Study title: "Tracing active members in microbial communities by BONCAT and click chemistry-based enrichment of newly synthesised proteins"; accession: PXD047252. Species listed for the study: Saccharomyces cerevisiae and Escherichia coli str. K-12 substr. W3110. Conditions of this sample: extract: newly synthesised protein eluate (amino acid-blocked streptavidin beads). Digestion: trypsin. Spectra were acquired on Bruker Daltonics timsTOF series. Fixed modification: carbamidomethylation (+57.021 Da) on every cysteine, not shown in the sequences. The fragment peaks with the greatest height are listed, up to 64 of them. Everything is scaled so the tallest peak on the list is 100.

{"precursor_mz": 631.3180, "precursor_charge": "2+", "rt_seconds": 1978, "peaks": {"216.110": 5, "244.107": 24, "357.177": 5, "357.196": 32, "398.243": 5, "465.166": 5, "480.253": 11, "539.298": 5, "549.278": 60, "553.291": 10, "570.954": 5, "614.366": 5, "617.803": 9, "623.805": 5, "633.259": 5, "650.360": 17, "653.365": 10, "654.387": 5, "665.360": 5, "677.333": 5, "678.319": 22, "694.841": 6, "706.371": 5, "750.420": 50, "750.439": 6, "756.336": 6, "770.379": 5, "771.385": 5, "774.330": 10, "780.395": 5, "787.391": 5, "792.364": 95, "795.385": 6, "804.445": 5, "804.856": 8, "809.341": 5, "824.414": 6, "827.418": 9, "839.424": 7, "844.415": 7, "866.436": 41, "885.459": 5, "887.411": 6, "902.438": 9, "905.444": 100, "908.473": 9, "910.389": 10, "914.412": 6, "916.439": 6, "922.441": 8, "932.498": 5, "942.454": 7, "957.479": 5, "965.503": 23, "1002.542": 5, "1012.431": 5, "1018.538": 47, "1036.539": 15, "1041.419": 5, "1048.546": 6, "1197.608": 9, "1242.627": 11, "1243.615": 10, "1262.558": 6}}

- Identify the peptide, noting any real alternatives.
  GWLLNEPNYR - very strong, 99%

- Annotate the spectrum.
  {"a2": 216.110, "b2": 244.107, "internal LNE": 357.177, "b3": 357.196, "y4": 549.278, "y5": 678.319, "y6": 792.364, "y7": 905.444, "y8": 1018.538}